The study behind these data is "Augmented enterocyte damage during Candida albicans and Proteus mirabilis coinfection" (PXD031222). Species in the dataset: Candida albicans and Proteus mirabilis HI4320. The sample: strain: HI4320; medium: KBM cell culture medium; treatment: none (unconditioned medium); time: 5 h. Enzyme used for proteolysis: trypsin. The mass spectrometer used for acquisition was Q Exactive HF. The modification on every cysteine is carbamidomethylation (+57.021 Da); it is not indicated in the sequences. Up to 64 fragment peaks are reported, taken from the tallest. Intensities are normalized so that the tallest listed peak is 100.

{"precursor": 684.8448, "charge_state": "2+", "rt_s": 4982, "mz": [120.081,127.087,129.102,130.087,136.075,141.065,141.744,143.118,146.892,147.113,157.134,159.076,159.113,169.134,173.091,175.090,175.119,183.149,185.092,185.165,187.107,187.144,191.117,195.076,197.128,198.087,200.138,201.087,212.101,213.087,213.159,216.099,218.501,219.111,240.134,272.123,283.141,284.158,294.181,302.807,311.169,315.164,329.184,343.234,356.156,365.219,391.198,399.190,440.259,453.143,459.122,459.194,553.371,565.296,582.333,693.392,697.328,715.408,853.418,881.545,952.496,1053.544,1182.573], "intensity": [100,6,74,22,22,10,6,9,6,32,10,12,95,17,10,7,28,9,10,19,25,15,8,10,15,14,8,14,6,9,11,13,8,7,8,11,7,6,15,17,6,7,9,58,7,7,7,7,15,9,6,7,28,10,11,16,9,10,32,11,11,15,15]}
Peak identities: y1 +R (175.12); y5 (693.39); y6 +C (853.42); y7 +V (952.50); y8 +T (1053.54); y9 +E (1182.57); b2 +SV (187.11); b4-H2O (399.19); a2 (159.11); int. CYE (453.14); imm. Y (136.08)
First choice: SVETVCYEILR
How sure: high
Alternative assignments: -
Modifications: only the fixed ones | Formula: C59H97N15O20S | Calculated mass: 1367.6755 Da | Error: -0.3 ppm | Explained intensity: 26% | Bonds covered: 6 of 10 | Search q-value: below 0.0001